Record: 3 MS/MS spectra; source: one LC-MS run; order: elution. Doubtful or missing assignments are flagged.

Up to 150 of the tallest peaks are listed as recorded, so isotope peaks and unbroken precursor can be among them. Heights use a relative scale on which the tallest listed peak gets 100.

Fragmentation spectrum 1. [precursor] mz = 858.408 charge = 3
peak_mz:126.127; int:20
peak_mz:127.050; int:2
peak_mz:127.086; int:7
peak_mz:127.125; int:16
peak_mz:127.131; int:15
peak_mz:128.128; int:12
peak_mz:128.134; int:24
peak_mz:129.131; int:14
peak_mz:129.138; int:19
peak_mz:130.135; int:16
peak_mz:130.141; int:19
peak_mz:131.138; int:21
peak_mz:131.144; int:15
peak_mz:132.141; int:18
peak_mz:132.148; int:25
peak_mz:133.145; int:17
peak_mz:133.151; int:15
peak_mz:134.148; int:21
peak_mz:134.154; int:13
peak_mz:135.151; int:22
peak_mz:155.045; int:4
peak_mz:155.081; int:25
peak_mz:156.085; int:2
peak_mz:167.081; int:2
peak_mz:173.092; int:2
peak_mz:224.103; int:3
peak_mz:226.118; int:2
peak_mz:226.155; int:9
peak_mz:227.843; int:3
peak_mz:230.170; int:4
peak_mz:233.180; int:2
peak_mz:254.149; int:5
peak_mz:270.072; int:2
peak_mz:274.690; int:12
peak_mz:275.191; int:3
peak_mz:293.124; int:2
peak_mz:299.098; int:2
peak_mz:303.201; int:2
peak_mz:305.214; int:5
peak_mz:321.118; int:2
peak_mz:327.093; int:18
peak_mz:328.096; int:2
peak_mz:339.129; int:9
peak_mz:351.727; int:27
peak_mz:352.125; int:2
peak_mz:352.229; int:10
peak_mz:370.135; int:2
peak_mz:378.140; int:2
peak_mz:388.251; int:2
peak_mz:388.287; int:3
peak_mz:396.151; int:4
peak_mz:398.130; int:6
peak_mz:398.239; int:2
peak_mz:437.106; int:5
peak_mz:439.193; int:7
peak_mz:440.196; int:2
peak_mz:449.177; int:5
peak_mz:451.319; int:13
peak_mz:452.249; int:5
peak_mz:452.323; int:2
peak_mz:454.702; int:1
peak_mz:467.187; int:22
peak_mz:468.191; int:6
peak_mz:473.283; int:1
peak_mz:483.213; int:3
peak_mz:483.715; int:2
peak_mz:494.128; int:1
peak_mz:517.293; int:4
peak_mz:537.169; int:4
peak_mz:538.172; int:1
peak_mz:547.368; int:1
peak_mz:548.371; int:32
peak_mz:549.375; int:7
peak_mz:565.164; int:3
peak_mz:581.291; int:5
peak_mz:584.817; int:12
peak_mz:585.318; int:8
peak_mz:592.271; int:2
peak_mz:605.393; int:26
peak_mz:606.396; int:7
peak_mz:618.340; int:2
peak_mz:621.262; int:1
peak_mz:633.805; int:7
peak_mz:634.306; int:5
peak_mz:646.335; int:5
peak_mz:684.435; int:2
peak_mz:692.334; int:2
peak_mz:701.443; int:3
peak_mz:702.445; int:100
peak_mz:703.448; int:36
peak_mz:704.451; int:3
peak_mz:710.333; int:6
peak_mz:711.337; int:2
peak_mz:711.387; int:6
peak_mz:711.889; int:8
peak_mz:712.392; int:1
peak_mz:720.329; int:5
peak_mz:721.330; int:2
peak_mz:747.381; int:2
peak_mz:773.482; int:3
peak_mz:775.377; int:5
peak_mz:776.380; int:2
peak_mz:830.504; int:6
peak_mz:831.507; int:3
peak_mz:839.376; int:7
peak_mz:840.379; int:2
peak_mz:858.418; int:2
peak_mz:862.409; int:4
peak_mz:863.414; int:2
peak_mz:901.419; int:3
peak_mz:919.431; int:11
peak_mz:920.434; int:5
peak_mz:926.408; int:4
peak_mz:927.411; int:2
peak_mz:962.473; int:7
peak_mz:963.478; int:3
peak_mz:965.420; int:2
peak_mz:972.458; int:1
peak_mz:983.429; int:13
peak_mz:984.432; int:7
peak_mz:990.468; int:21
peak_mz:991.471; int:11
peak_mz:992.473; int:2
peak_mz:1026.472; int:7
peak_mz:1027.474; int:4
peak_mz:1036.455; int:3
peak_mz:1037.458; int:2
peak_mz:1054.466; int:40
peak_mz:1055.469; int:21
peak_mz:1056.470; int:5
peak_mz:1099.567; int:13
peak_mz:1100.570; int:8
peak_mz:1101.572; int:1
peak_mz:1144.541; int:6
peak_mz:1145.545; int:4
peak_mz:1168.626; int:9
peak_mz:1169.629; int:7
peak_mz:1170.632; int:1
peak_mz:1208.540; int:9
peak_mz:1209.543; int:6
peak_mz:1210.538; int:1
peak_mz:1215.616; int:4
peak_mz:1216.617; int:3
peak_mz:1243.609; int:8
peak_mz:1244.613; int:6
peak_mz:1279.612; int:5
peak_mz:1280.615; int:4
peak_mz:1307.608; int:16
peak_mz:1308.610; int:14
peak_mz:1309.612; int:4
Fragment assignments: 451.319 = y_1, 548.371 = y_2, 274.690 = y_2++, 605.393 = y_3, 303.201 = y_3++, 702.445 = y_4, 351.727 = y_4++, 773.482 = y_5, 830.504 = y_6, 633.805 = y_10++, 452.249 = b_1, 581.291 = b_2, 710.333 = b_3, 839.376 = b_4, 926.408 = b_5, 983.429 = b_6, 1054.466 = b_7, 1208.540 = b_9, 1307.608 = b_10, 684.435 = y_4-H2O, 1168.626 = y_10-H3PO4, 584.817 = y_10-H3PO4++, 711.387 = y_13-H3PO4++, 517.293 = b_2-CH4SO, 646.335 = b_3-CH4SO, 775.377 = b_4-CH4SO, 862.409 = b_5-CH4SO, 919.431 = b_6-CH4SO, 965.420 = b_6-H2O, 990.468 = b_7-CH4SO, 1036.455 = b_7-H2O, 1144.541 = b_9-CH4SO, 1243.609 = b_10-CH4SO, 1026.472 = a_7, 1279.612 = a_10, 127.086 = internal PG-CO, 155.081 = internal PG, 226.118 = internal GAP, 254.149 = internal PGV, 437.106 = internal PS[Phospho]GN[Deamidated], 494.128 = internal PS[Phospho]GN[Deamidated]G, 565.164 = internal PS[Phospho]GN[Deamidated]GA, 305.214 = tag ion, 126.127 = reporter, 127.125 = reporter, 127.131 = reporter, 128.128 = reporter, 128.134 = reporter, 129.131 = reporter, 129.138 = reporter, 130.135 = reporter, 130.141 = reporter, 131.138 = reporter, 131.144 = reporter, 132.141 = reporter, 132.148 = reporter, 133.145 = reporter, 133.151 = reporter, 134.148 = reporter, 134.154 = reporter, 135.151 = reporter, 156.085 = internal PG iso1, 275.191 = y_2++ iso1, 352.229 = y_4++ iso1, 452.323 = y_1 iso1, 549.375 = y_2 iso1, 585.318 = y_10-H3PO4++ iso1, 606.396 = y_3 iso1, 634.306 = y_10++ iso1, 703.448 = y_4 iso1, 704.451 = y_4 iso2, 711.337 = b_3 iso1, 711.889 = y_13-H3PO4++ iso1, 712.392 = y_13-H3PO4++ iso2, 776.380 = b_4-CH4SO iso1, 831.507 = y_6 iso1, 840.379 = b_4 iso1, 863.414 = b_5-CH4SO iso1, 920.434 = b_6-CH4SO iso1, 927.411 = b_5 iso1, 984.432 = b_6 iso1, 991.471 = b_7-CH4SO iso1, 992.473 = b_7-CH4SO iso2, 1027.474 = a_7 iso1, 1037.458 = b_7-H2O iso1, 1055.469 = b_7 iso1, 1056.470 = b_7 iso2, 1145.545 = b_9-CH4SO iso1, 1169.629 = y_10-H3PO4 iso1, 1170.632 = y_10-H3PO4 iso2, 1209.543 = b_9 iso1, 1210.538 = b_9 iso2, 1244.613 = b_10-CH4SO iso1, 1280.615 = a_10 iso1, 1308.610 = b_10 iso1, 1309.612 = b_10 iso2
Likeliest peptide: [TMTpro]-M[Oxidation]EEESGAPGVPS[Phospho]GN[Deamidated]GAPGPK[TMTpro]
Chance of being right: 0.90
Share of listed intensity explained: 83%; Cleavages seen: 15 of 19; Order not fixed by the main ion series: P8-G9, P11-N14

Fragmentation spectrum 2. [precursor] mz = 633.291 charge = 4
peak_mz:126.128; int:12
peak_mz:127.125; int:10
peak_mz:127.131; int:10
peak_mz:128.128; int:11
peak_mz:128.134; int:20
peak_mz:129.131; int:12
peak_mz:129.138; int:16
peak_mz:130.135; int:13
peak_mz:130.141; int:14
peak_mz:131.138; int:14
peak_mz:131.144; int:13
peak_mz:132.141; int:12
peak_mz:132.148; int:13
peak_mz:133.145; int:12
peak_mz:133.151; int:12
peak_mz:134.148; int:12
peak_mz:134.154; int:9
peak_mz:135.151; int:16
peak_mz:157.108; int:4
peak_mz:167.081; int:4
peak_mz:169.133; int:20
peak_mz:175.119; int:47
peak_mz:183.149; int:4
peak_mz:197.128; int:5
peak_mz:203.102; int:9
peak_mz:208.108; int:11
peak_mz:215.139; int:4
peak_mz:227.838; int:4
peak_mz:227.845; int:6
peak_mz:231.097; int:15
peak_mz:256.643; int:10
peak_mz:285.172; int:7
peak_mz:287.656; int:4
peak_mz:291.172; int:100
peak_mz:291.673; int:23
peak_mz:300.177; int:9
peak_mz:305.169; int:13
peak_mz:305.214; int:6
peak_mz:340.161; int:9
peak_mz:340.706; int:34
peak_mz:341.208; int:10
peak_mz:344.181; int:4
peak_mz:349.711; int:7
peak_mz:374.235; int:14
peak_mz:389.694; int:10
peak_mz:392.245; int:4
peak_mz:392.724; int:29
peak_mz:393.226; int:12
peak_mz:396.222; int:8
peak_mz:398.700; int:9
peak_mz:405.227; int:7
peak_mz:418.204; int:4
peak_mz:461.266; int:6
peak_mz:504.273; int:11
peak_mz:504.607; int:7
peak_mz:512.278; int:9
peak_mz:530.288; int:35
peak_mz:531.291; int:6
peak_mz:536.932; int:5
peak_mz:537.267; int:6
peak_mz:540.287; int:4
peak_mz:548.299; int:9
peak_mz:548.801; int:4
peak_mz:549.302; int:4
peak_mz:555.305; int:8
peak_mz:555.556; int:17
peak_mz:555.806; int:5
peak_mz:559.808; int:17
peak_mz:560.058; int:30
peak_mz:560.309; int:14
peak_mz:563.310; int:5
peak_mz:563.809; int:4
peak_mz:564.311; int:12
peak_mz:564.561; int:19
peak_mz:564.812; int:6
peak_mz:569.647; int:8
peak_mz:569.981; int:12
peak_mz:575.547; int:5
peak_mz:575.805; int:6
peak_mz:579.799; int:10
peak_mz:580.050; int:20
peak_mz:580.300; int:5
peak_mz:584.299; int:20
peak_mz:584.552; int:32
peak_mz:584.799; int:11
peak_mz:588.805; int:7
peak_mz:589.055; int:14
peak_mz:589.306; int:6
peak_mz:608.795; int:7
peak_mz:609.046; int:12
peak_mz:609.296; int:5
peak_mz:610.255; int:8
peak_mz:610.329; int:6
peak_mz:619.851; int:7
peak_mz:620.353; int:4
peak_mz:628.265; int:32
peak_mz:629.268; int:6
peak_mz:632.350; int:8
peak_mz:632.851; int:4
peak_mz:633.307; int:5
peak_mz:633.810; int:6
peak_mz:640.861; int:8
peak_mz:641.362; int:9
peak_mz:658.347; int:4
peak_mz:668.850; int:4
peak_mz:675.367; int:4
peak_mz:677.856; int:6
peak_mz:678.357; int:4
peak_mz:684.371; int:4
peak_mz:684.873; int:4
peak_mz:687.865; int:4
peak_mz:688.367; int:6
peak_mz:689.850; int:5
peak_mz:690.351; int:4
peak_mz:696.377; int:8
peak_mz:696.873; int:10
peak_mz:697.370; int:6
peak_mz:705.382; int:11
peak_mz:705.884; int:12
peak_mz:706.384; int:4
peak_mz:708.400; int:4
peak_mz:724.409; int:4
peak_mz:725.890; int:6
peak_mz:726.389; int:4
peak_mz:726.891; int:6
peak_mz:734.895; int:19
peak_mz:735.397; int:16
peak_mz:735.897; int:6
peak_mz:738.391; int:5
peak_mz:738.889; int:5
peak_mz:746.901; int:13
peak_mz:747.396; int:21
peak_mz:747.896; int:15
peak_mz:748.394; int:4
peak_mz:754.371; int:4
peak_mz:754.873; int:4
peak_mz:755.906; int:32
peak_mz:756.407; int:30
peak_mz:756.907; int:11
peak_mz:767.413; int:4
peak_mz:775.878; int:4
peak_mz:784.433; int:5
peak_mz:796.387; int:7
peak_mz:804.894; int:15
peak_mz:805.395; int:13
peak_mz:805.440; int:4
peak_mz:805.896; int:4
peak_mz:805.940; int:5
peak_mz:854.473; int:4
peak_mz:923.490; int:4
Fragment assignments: 175.119 = y_1, 418.204 = y_3, 287.656 = y_4++, 784.433 = y_6, 392.724 = y_6++, 689.850 = y_11++, 754.371 = y_12++, 804.894 = y_13++, 536.932 = y_13+++, 392.245 = b_1, 157.108 = y_1-H2O, 767.413 = y_6-NH3, 640.861 = y_11-H3PO4++, 705.382 = y_12-H3PO4++, 755.906 = y_13-H3PO4++, 796.387 = y_13-NH3++, 805.440 = y_14-H3PO4++, 461.266 = b_2-H3PO4, 628.265 = b_3-H3PO4, 608.795 = precursor-H3PO4++++, 344.181 = internal TEL, 610.329 = internal PIRQD, 305.214 = tag ion, 126.128 = reporter, 127.125 = reporter, 127.131 = reporter, 128.128 = reporter, 128.134 = reporter, 129.131 = reporter, 129.138 = reporter, 130.135 = reporter, 130.141 = reporter, 131.138 = reporter, 131.144 = reporter, 132.141 = reporter, 132.148 = reporter, 133.145 = reporter, 133.151 = reporter, 134.148 = reporter, 134.154 = reporter, 135.151 = reporter, 393.226 = y_6++ iso1, 537.267 = y_13+++ iso1, 609.046 = precursor-H3PO4++++ iso1, 609.296 = precursor-H3PO4++++ iso2, 629.268 = b_3-H3PO4 iso1, 641.362 = y_11-H3PO4++ iso1, 690.351 = y_11++ iso1, 705.884 = y_12-H3PO4++ iso1, 706.384 = y_12-H3PO4++ iso2, 754.873 = y_12++ iso1, 756.407 = y_13-H3PO4++ iso1, 756.907 = y_13-H3PO4++ iso2, 805.395 = y_13++ iso1, 805.896 = y_13++ iso2, 805.940 = y_14-H3PO4++ iso1
Likeliest peptide: [TMTpro]-SS[Phospho]S[Phospho]PVTELASRS[Phospho]PIRQDR
Chance of being right: 0.80
Also possible: [TMTpro]-SS[Phospho]S[Phospho]PVTELAS[Phospho]RSPIRQDR (confidence 0.10); [TMTpro]-S[Phospho]SS[Phospho]PVTELASRS[Phospho]PIRQDR (confidence 0.05)
Localization is not certain.

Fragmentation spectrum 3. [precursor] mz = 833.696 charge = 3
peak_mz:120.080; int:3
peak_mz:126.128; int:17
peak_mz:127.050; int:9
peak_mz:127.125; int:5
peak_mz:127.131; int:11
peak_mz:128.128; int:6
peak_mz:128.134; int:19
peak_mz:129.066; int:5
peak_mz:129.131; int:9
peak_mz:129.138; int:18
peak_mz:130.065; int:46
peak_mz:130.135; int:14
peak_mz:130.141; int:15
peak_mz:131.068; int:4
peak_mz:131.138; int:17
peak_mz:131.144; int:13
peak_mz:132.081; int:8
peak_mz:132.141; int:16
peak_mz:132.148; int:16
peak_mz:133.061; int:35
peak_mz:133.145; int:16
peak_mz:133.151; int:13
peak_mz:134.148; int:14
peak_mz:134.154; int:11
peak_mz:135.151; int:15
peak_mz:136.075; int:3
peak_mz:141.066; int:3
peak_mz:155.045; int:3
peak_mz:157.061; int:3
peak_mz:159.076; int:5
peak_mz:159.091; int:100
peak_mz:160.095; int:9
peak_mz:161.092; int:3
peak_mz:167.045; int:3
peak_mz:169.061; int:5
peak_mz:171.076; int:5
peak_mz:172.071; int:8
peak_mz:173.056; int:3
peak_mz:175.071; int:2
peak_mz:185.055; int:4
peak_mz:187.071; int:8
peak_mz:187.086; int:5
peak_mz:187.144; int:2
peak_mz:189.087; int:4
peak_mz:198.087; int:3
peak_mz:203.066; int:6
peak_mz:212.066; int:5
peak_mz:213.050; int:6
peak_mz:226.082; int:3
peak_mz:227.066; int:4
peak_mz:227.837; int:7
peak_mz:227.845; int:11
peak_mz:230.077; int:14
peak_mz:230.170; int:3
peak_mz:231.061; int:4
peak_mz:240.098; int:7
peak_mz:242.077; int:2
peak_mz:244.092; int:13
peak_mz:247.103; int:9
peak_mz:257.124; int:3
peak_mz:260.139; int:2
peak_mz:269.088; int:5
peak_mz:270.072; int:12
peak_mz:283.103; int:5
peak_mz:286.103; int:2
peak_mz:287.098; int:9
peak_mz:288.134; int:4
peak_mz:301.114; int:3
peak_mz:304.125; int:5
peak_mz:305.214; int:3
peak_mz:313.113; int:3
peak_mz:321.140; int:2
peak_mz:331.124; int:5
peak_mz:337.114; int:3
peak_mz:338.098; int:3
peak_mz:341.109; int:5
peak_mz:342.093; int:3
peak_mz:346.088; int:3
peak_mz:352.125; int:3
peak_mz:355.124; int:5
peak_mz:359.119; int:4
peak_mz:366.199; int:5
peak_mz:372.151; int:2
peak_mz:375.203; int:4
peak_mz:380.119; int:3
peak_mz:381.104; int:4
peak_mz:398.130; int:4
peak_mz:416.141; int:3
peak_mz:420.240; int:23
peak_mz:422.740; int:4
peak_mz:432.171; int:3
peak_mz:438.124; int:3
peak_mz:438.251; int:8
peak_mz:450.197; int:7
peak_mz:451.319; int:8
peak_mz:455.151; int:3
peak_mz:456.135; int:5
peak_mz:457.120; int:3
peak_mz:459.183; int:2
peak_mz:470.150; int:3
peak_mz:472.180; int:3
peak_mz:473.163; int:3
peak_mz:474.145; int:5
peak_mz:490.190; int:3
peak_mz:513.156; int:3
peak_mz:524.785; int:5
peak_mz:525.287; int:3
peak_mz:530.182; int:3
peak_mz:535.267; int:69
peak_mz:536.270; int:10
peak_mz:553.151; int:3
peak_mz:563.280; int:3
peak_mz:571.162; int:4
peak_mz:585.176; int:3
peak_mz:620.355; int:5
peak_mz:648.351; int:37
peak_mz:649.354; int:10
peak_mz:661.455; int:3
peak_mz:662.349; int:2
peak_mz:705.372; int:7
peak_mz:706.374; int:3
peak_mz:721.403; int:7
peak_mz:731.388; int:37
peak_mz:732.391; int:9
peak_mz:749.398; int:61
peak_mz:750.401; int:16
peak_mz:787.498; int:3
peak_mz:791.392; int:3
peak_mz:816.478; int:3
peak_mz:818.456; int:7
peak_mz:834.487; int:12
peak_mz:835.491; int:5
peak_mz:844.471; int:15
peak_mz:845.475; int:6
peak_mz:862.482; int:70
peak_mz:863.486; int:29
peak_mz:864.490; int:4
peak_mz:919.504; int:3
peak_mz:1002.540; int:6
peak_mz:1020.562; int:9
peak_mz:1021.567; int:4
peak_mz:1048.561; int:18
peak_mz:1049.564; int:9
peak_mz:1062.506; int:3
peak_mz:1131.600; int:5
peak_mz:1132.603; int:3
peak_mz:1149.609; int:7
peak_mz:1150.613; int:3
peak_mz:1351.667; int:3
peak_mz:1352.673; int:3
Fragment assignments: 247.103 = y_2, 304.125 = y_3, 490.190 = y_5, 420.240 = b_1, 535.267 = b_2, 648.351 = b_3, 749.398 = b_4, 862.482 = b_5, 1048.561 = b_6, 1149.609 = b_7, 1351.667 = b_9, 230.077 = y_2-NH3, 287.098 = y_3-NH3, 416.141 = y_4-NH3, 472.180 = y_5-H2O, 473.163 = y_5-NH3, 530.182 = y_6-NH3, 731.388 = b_4-H2O, 844.471 = b_5-H2O, 1131.600 = b_7-H2O, 620.355 = a_3, 721.403 = a_4, 834.487 = a_5, 1020.562 = a_6, 159.076 = internal GE-CO, 161.092 = internal TS-CO, 169.061 = internal GE-H2O, 171.076 = internal TS-H2O, 172.071 = internal GN, 173.056 = internal DG, 175.071 = internal SD-CO, 185.055 = internal SD-H2O, 187.071 = internal GE, 189.087 = internal TS, 203.066 = internal SD, 231.061 = internal DD, 244.092 = internal DQ, 257.124 = internal QQ, 260.139 = internal WT-CO, 283.103 = internal EGN-H2O, 288.134 = internal WT, 301.114 = internal EGN, 313.113 = internal SDQ-H2O, 331.124 = internal SDQ, 346.088 = internal DDD, 359.119 = internal QDD, 372.151 = internal DQQ, 432.171 = internal TSDQ, 459.183 = internal SDQQ, 474.145 = internal QDDD, 159.091 = Imm-W, 305.214 = tag ion, 126.128 = reporter, 127.125 = reporter, 127.131 = reporter, 128.128 = reporter, 128.134 = reporter, 129.131 = reporter, 129.138 = reporter, 130.135 = reporter, 130.141 = reporter, 131.138 = reporter, 131.144 = reporter, 132.141 = reporter, 132.148 = reporter, 133.145 = reporter, 133.151 = reporter, 134.148 = reporter, 134.154 = reporter, 135.151 = reporter, 160.095 = Imm-W iso1, 536.270 = b_2 iso1, 649.354 = b_3 iso1, 732.391 = b_4-H2O iso1, 750.401 = b_4 iso1, 835.491 = a_5 iso1, 845.475 = b_5-H2O iso1, 863.486 = b_5 iso1, 864.490 = b_5 iso2, 1021.567 = a_6 iso1, 1049.564 = b_6 iso1, 1132.603 = b_7-H2O iso1, 1150.613 = b_7 iso1, 1352.673 = b_9 iso1
Likeliest peptide: [TMTpro]-DN[Deamidated]LTLWTSDQQDDDGGEGNN
Chance of being right: 0.99
Share of listed intensity explained: 74%; Cleavages seen: 11 of 19; Order not fixed by the main ion series: S8-D9, Q10-G15, G16-E17

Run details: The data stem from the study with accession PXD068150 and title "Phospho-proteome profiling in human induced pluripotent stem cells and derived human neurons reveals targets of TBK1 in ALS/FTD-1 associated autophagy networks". The biological source of the sample is Homo sapiens. The sample: method: TMTpro 18-plex, Orbitrap HCD MS2. Digestion was done with trypsin. Precursors were fragmented using HCD.